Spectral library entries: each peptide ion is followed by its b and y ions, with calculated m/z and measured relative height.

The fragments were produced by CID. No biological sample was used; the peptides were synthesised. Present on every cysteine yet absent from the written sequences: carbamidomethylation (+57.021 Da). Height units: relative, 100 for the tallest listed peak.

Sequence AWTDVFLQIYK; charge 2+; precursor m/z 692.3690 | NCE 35
<1237.625, 29> = b10
<1126.614, 100> = y9
<1074.562, 31> = b9
<1025.567, 31> = y8
<961.478, 23> = b8
<910.540, 15> = y7
<833.419, 31> = b7
<811.471, 84> = y6
<720.335, 17> = b6
<664.403, 32> = y5
<656.850, 6> = y10^2
<573.267, 40> = b5
<563.811, 5> = y9^2
<551.319, 47> = y4
<513.287, 1> = y8^2
<474.198, 7> = b4
<455.773, 1> = y7^2
<423.260, 23> = y3
<406.239, 1> = y6^2
<359.171, 8> = b3
<310.176, 19> = y2
<258.124, 29> = b2

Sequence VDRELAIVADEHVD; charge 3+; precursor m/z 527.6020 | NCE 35
<968.468, 1> = y9
<967.557, 1> = b9
<897.431, 5> = y8
<896.520, 4> = b8
<797.452, 44> = b7
<784.347, 37> = y7
<741.365, 3> = y13^2
<724.381, 34> = b13^2
<685.279, 100> = y6
<684.367, 23> = b6
<674.846, 10> = b12^2
<614.242, 52> = y5
<613.330, 4> = b5
<606.317, 3> = b11^2
<541.796, 7> = b10^2
<500.246, 35> = b4
<499.215, 29> = y4
<484.738, 28> = y9^2
<484.282, 42> = b9^2
<449.219, 86> = y8^2
<448.764, 86> = b8^2
<399.229, 29> = b7^2
<392.677, 42> = y7^2
<371.204, 4> = b3
<370.172, 4> = y3
<343.143, 11> = y6^2
<342.687, 11> = b6^2
<307.624, 1> = y5^2
<307.169, 1> = b5^2
<250.111, 1> = y4^2
<233.113, 3> = y2
<215.103, 2> = b2
<186.106, 1> = b3^2

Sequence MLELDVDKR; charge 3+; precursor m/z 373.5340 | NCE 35
<874.463, 1> = y7
<816.381, 1> = b7
<745.420, 1> = y6
<701.354, 1> = b6
<632.336, 32> = y5
<602.285, 2> = b5
<517.309, 72> = y4
<494.277, 100> = y8^2
<487.258, 2> = b4
<472.742, 1> = b8^2
<437.735, 70> = y7^2
<418.241, 17> = y3
<374.174, 1> = b3
<373.214, 1> = y6^2
<316.672, 8> = y5^2
<303.214, 10> = y2
<259.158, 15> = y4^2
<245.132, 11> = b2
<209.624, 1> = y3^2
<175.119, 5> = y1
<152.111, 1> = y2^2

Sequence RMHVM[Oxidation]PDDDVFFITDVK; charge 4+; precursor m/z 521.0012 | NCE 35
<1212.514, 1> = b10
<1113.445, 1> = b9
<998.418, 1> = b8
<968.545, 1> = y8
<962.945, 1> = y16^2
<918.408, 1> = b15^2
<897.424, 1> = y15^2
<883.391, 1> = b7
<869.477, 7> = y7
<810.371, 2> = b13^2
<779.361, 1> = y13^2
<768.364, 1> = b6
<753.829, 21> = b12^2
<722.408, 26> = y6
<680.295, 70> = b11^2
<671.312, 2> = b5
<657.317, 2> = y11^2
<612.608, 3> = b15^3
<606.760, 100> = b10^2
<599.803, 1> = y10^2
<598.619, 1> = y15^3
<575.340, 33> = y5
<574.266, 10> = b14^3
<557.226, 28> = b9^2
<542.290, 1> = y9^2
<524.276, 1> = b4
<499.713, 7> = b8^2
<462.256, 19> = y4
<453.866, 16> = b11^3
<442.199, 4> = b7^2
<435.242, 41> = y7^2
<425.208, 1> = b3
<404.843, 5> = b10^3
<384.686, 1> = b6^2
<371.820, 2> = b9^3
<361.708, 20> = y6^2
<336.159, 1> = b5^2
<333.478, 1> = b8^3
<295.135, 2> = b7^3
<288.174, 3> = y5^2
<288.149, 3> = b2
<246.181, 6> = y2
<224.442, 1> = b5^3
<213.108, 1> = b3^2
<181.108, 1> = y3^2
<175.430, 1> = b4^3
<147.113, 1> = y1

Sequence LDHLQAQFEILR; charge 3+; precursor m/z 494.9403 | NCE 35
<1195.611, 1> = b10
<1082.526, 2> = b9
<1004.552, 1> = y8
<953.484, 4> = b8
<876.494, 2> = y7
<806.416, 25> = b7
<805.457, 5> = y6
<685.365, 2> = y11^2
<678.357, 47> = b6
<677.398, 100> = y5
<654.851, 3> = b11^2
<627.851, 3> = y10^2
<607.320, 29> = b5
<598.309, 11> = b10^2
<559.322, 1> = y9^2
<541.767, 31> = b9^2
<530.330, 60> = y4
<502.780, 1> = y8^2
<479.261, 4> = b4
<477.246, 47> = b8^2
<438.751, 10> = y7^2
<403.711, 59> = b7^2
<401.287, 43> = y3
<366.177, 3> = b3
<339.682, 44> = b6^2
<339.203, 44> = y5^2
<304.164, 4> = b5^2
<288.203, 16> = y2
<265.668, 2> = y4^2
<240.134, 1> = b4^2
<229.118, 1> = b2
<201.147, 1> = y3^2
<175.119, 6> = y1
<144.605, 1> = y2^2

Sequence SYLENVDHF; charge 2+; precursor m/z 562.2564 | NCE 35
<1036.473, 1> = y8
<958.427, 7> = b8
<873.410, 45> = y7
<821.368, 8> = b7
<760.326, 22> = y6
<706.341, 4> = b6
<631.283, 17> = y5
<607.272, 2> = b5
<518.740, 4> = y8^2
<517.241, 7> = y4
<493.229, 11> = b4
<479.717, 100> = b8^2
<437.209, 13> = y7^2
<418.172, 12> = y3
<380.667, 1> = y6^2
<364.187, 9> = b3
<303.145, 2> = y2
<259.124, 1> = y4^2
<251.103, 19> = b2
<166.086, 4> = y1

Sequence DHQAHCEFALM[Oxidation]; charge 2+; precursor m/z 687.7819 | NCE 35
<1259.530, 1> = y10
<1209.511, 40> = b10
<1122.471, 5> = y9
<1096.427, 44> = b9
<1025.389, 26> = b8
<994.412, 4> = y8
<923.375, 5> = y7
<878.321, 13> = b7
<786.316, 6> = y6
<749.278, 5> = b6
<630.268, 33> = y10^2
<626.285, 4> = y5
<605.259, 100> = b10^2
<589.248, 9> = b5
<561.739, 3> = y9^2
<548.717, 90> = b9^2
<513.198, 22> = b8^2
<497.243, 9> = y4
<462.191, 2> = y7^2
<452.189, 4> = b4
<439.664, 2> = b7^2
<381.152, 3> = b3
<375.143, 1> = b6^2
<350.174, 8> = y3
<295.128, 1> = b5^2
<279.137, 19> = y2
<253.093, 6> = b2

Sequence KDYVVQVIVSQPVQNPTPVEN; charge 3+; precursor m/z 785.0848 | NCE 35
<1620.859, 1> = y15
<1583.879, 1> = b14
<1521.791, 1> = y14
<1455.821, 2> = b13
<1408.707, 14> = y13
<1356.752, 6> = b12
<1309.638, 11> = y12
<1259.699, 3> = b11
<1222.606, 5> = y11
<1131.641, 5> = b10
<1111.097, 100> = b20^2
<1094.548, 19> = y10
<1046.575, 54> = b19^2
<1044.609, 23> = b9
<997.495, 23> = y9
<948.515, 44> = b17^2
<945.540, 35> = b8
<898.427, 15> = y8
<897.991, 15> = b16^2
<849.465, 20> = b15^2
<832.456, 70> = b7
<792.443, 7> = b14^2
<770.368, 83> = y7
<733.388, 32> = b6
<728.414, 53> = b13^2
<656.325, 27> = y6
<630.353, 19> = b11^2
<605.329, 14> = b5
<566.324, 8> = b10^2
<559.272, 9> = y5
<522.808, 12> = b9^2
<506.261, 10> = b4
<473.274, 20> = b8^2
<458.225, 14> = y4
<416.732, 6> = b7^2
<407.193, 6> = b3
<367.198, 5> = b6^2
<361.172, 3> = y3
<303.168, 2> = b5^2
<262.103, 5> = y2
<244.129, 4> = b2

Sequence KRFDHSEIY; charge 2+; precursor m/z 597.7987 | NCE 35
<1066.495, 1> = y8
<1013.516, 1> = b8
<910.394, 1> = y7
<900.432, 9> = b7
<771.390, 2> = b6
<763.326, 1> = y6
<684.358, 8> = b5
<648.299, 15> = y5
<547.299, 24> = b4
<533.751, 1> = y8^2
<511.240, 1> = y4
<507.262, 100> = b8^2
<455.701, 1> = y7^2
<450.720, 25> = b7^2
<432.272, 3> = b3
<424.208, 1> = y3
<386.198, 2> = b6^2
<382.167, 1> = y6^2
<342.682, 1> = b5^2
<295.165, 5> = y2
<285.203, 1> = b2
<274.153, 1> = b4^2
<182.081, 1> = y1

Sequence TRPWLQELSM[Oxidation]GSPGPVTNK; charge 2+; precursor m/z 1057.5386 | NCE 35
<1967.964, 7> = b18
<1856.921, 24> = y17
<1853.921, 38> = b17
<1752.874, 28> = b16
<1653.805, 4> = b15
<1573.789, 6> = y15
<1556.753, 13> = b14
<1499.731, 2> = b13
<1460.705, 6> = y14
<1402.678, 100> = b12
<1332.646, 10> = y13
<1315.646, 15> = b11
<1258.625, 24> = b10
<1203.604, 16> = y12
<1111.589, 14> = b9
<1090.520, 15> = y11
<1007.015, 12> = y18^2
<1003.488, 84> = y10
<984.486, 38> = b18^2
<927.464, 48> = b17^2
<911.473, 44> = b7
<880.438, 11> = y16^2
<856.452, 19> = y9
<799.431, 14> = y8
<787.398, 12> = y15^2
<782.431, 16> = b6
<750.369, 3> = b13^2
<712.399, 85> = y7
<666.827, 7> = y13^2
<658.327, 58> = b11^2
<654.372, 10> = b5
<615.346, 14> = y6
<602.306, 2> = y12^2
<558.325, 13> = y5
<556.298, 4> = b9^2
<541.288, 13> = b4
<502.247, 3> = y10^2
<461.272, 2> = y4
<428.730, 4> = y9^2
<362.203, 13> = y3
<355.209, 3> = b3

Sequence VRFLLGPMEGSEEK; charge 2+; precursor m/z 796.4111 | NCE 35
<1492.746, 1> = y13
<1445.709, 47> = b13
<1336.645, 14> = y12
<1316.667, 86> = b12
<1189.577, 9> = y11
<1187.624, 23> = b11
<1100.592, 20> = b10
<1076.493, 26> = y10
<1043.571, 81> = b9
<963.409, 77> = y9
<914.528, 22> = b8
<906.387, 31> = y8
<809.335, 3> = y7
<783.488, 4> = b7
<746.877, 11> = y13^2
<723.358, 8> = b13^2
<686.435, 34> = b6
<678.294, 11> = y6
<658.837, 1> = b12^2
<629.413, 100> = b5
<594.316, 4> = b11^2
<549.251, 45> = y5
<538.750, 1> = y10^2
<522.289, 1> = b9^2
<516.329, 19> = b4
<492.230, 5> = y4
<482.208, 3> = y9^2
<457.768, 1> = b8^2
<453.697, 3> = y8^2
<405.198, 10> = y3
<405.171, 10> = y7^2
<403.245, 7> = b3
<392.247, 1> = b7^2
<276.155, 18> = y2
<256.177, 10> = b2

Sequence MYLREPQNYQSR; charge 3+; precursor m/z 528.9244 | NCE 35
<1195.556, 1> = b9
<1032.493, 1> = b8
<1021.470, 1> = y8
<918.450, 1> = b7
<892.427, 1> = y7
<795.374, 1> = y6
<790.392, 1> = b6
<727.363, 57> = y11^2
<705.827, 1> = b11^2
<693.339, 2> = b5
<667.316, 9> = y5
<662.311, 1> = b10^2
<645.831, 100> = y10^2
<598.282, 4> = b9^2
<589.289, 14> = y9^2
<564.296, 1> = b4
<553.273, 5> = y4
<516.750, 5> = b8^2
<511.239, 2> = y8^2
<459.729, 6> = b7^2
<446.717, 4> = y7^2
<408.195, 2> = b3
<398.191, 1> = y6^2
<395.699, 1> = b6^2
<390.210, 6> = y3
<347.173, 1> = b5^2
<334.162, 1> = y5^2
<295.111, 12> = b2
<282.652, 1> = b4^2
<277.140, 1> = y4^2
<262.151, 1> = y2
<175.119, 1> = y1